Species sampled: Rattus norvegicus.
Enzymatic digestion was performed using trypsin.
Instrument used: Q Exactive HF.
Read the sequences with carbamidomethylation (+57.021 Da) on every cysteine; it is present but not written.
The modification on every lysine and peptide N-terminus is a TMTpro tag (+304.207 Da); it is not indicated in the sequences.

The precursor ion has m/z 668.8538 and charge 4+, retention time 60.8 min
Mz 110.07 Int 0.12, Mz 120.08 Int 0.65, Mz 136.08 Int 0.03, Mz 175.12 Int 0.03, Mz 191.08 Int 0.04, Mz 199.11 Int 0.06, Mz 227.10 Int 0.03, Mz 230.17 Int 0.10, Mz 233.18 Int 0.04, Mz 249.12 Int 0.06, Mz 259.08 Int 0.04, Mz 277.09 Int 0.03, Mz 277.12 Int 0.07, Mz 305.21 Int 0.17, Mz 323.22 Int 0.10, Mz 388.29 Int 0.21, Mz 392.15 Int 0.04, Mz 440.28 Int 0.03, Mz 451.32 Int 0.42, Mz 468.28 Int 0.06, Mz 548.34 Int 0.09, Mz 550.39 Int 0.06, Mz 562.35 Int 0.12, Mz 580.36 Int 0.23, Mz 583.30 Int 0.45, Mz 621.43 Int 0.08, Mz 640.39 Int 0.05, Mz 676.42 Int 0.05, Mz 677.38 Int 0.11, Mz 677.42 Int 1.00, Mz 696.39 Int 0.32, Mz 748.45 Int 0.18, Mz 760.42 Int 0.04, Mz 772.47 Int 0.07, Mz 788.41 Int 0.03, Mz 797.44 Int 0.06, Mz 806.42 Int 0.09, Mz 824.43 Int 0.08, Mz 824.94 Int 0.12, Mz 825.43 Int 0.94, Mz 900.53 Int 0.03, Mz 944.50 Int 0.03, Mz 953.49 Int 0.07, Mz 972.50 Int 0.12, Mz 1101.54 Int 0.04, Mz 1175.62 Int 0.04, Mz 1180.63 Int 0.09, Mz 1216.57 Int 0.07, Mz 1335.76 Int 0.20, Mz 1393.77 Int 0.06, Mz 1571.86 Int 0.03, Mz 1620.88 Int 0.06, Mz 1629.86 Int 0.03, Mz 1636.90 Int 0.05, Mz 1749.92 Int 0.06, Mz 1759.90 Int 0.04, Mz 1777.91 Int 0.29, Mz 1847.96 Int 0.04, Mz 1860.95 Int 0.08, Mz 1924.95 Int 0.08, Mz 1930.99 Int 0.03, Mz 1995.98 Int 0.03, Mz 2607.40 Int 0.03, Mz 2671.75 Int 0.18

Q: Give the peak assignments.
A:
m/z 451.32: y1
m/z 580.36: y2
m/z 677.42: y3
m/z 748.45: y4
m/z 1571.86: y8
m/z 1847.96: y10
m/z 468.28: b1
m/z 583.30: b2
m/z 696.39: b3
m/z 825.43: b4
m/z 972.50: b5
m/z 1101.54: b6
m/z 1216.57: b7
m/z 824.94: b8^2+
m/z 1777.91: b9
m/z 1924.95: b10
m/z 1995.98: b11
m/z 562.35: y2-H2O
m/z 1636.90: y9-CH4SO
m/z 1759.90: b9-H2O
m/z 1860.95: b10-CH4SO
m/z 440.28: a1
m/z 797.44: a4
m/z 944.50: a5
m/z 1749.92: a9
m/z 199.11: internal PE-CO
m/z 227.10: internal PE
m/z 249.12: internal EF-CO
m/z 259.08: internal EM[Oxidation]-H2O
m/z 277.09: internal EM[Oxidation]
m/z 277.12: internal EF
m/z 392.15: internal FED
m/z 548.34: internal DK
m/z 677.38: internal EDK
m/z 806.42: internal EDKE
m/z 120.08: imm. F
m/z 136.08: imm. Y
m/z 305.21: cleaved tag

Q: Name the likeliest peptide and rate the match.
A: YDIEFEDKEM[Oxidation]APEK [0.99]

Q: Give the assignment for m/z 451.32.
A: Ion: y1. m/z: 451.32. Corresponds to the last residue (K), charge 1+.

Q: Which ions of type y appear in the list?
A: y1, y2, y3, y4, y8 and y10.

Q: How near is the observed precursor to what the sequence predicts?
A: The mass error is -0.4 ppm, as the calculated m/z is 668.8541.

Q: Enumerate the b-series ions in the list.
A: b1, b2, b3, b4, b5, b6, b7, b8, b9, b10 and b11.